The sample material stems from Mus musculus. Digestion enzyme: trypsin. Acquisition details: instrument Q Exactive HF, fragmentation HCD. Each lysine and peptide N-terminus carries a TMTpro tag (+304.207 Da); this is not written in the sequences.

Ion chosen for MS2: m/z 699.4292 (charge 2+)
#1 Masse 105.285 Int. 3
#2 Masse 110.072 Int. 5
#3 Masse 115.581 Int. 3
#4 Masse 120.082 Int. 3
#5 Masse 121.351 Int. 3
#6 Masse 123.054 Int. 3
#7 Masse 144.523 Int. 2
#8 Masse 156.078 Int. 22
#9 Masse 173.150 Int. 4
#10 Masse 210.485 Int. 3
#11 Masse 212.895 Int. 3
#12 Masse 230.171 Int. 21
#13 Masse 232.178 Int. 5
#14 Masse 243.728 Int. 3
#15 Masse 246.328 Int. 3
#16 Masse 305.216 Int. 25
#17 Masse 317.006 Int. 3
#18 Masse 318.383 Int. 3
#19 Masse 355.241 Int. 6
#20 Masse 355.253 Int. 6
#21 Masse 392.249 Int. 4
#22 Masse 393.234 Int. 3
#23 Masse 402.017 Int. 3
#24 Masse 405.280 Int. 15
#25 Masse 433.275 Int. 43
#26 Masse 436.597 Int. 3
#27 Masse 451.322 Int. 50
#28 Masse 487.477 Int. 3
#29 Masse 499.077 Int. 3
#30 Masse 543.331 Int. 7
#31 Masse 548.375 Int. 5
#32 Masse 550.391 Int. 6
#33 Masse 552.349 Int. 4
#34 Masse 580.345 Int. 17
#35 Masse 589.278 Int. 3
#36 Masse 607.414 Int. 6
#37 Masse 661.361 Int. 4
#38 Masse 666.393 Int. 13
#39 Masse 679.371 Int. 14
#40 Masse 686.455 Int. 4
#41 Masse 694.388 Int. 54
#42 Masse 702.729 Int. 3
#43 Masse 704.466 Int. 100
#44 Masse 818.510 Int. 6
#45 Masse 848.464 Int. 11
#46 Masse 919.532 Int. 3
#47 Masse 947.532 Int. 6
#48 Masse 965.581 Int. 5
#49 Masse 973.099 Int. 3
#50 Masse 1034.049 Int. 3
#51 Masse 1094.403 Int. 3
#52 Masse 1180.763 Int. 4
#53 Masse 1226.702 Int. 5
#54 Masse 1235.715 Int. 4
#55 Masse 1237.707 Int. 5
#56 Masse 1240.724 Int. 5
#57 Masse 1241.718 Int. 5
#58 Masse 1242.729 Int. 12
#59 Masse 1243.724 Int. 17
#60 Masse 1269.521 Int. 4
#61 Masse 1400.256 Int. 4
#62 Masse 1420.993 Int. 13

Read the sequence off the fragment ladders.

Neutral mass 1396.844 Da (precursor m/z 699.4292, 2+).

In the y series, reading runs from the C-terminus and begins at water plus a proton (19.018):
y1 451.322: +432.304 = K(+304.21)
y2 550.391: +99.069 = V
y3 607.414: +57.023 = G
y4 704.466: +97.052 = P
y5 818.510: +114.044 = N
y6 965.581: +147.071 = F
MH+ minus the last y ion: 432.27 = Q with the terminal +304.21

b series (read from the N-terminus; start 1.007, a proton):
b1 433.275: +432.268 = Q with the terminal +304.21
b2 580.345: +147.070 = F
b3 694.388: +114.043 = N
b5 848.464: +154.076 = a gap, perhaps G + P
b6 947.532: +99.068 = V
Delta (MH+ - H2O - last b): 432.31 = K(+304.21)

The match is QFNPGVK (calculated mass 1396.832 Da).

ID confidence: very strong
Fragment assignments: {"immonium F": 120.082, "tag ion": 305.216, "a_1+": 405.280, "b_1+": 433.275, "y_1+": 451.322, "y_2+": 550.391, "a_2+": 552.349, "b_2+": 580.345, "y_3+": 607.414, "a_3+": 666.393, "y_4-H2O+": 686.455, "b_3+": 694.388, "y_4+": 704.466, "y_5+": 818.510, "b_5+": 848.464, "a_6+": 919.532, "b_6+": 947.532, "y_6+": 965.581}